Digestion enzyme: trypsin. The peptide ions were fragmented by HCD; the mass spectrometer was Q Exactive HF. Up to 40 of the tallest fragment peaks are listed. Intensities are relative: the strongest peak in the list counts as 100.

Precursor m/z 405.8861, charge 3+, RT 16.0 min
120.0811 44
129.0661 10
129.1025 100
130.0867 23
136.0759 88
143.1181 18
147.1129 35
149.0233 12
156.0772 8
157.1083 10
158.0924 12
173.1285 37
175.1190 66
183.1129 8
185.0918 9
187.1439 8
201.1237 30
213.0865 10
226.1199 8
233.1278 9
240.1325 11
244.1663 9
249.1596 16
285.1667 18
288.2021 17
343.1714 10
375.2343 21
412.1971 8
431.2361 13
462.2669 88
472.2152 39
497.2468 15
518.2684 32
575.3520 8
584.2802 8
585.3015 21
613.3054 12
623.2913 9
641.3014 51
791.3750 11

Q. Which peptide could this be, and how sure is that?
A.
1. RQPDSGISSIR (confidence 0.99)

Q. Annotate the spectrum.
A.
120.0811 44 ?
129.0661 10 ?
129.1025 100 ?
130.0867 23 ?
136.0759 88 ?
143.1181 18 ?
147.1129 35 ?
149.0233 12 ?
156.0772 8 ?
157.1083 10 y1-H2O
158.0924 12 y1-NH3
173.1285 37 ?
175.1190 66 y1
183.1129 8 ?
185.0918 9 ?
187.1439 8 ?
201.1237 30 ?
213.0865 10 ?
226.1199 8 ?
233.1278 9 ?
240.1325 11 ?
244.1663 9 ?
249.1596 16 ?
285.1667 18 b2
288.2021 17 y2
343.1714 10 ?
375.2343 21 y3
412.1971 8 ?
431.2361 13 ?
462.2669 88 y4
472.2152 39 ?
497.2468 15 b4
518.2684 32 ?
575.3520 8 y5
584.2802 8 b5
585.3015 21 ?
613.3054 12 a6
623.2913 9 b6-H2O
641.3014 51 b6
791.3750 11 ?

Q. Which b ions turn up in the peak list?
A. b2, b4, b5 and b6.

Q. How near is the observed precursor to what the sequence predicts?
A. The m/z calculates to 405.8862, so the error is -0.2 ppm.

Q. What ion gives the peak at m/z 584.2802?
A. Identity of m/z 584.2802: b5 - the first 5 residues (RQPDS), charge 1+.

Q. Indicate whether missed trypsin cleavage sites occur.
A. The missed-cleavage count is 1, with no cut after R1.